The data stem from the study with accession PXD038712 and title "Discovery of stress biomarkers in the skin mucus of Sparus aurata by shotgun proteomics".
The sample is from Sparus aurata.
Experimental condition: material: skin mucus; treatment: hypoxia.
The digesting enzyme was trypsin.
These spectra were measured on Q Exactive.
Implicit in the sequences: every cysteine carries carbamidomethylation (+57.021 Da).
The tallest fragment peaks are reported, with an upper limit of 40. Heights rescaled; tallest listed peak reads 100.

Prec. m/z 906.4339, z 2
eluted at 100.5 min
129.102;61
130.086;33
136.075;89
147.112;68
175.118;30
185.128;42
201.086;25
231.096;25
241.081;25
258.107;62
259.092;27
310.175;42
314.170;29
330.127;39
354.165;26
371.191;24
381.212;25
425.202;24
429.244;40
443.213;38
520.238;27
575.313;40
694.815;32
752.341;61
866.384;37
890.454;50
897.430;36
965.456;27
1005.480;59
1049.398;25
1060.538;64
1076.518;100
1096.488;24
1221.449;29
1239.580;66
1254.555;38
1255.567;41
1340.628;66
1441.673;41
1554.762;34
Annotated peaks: 175.118 (y1 +R); 575.313 (y5); 890.454 (y8 +SLD); 1005.480 (y9 +D); 1076.518 (y10 +A); 1239.580 (y11 +Y); 1340.628 (y12 +T); 1441.673 (y13 +T); 1554.762 (y14 +L); 258.107 (b2 +QE); 371.191 (b3 +L); 241.081 (b2-NH3); 354.165 (b3-NH3); 897.430 (precursor-H2O²⁺); 185.128 (AL internal); 201.086 (EA internal); 314.170 (EAL internal); 136.075 (imm Y)
First choice: QELTTYADSLDSEALR, probability 0.99
Formula: C76H122N20O31
Theoretical neutral mass: 1810.8585 Da
Matched intensity: 51%
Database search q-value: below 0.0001
From protein: Apolipoprotein A-IV-like (LOC115566727, A0A671WJF9)
Residues: 138-153
Organism: Sparus aurata
Measured neutral mass: 1810.853 Da
Order taken from the database: Q1-E2, S9-D11, S12-L15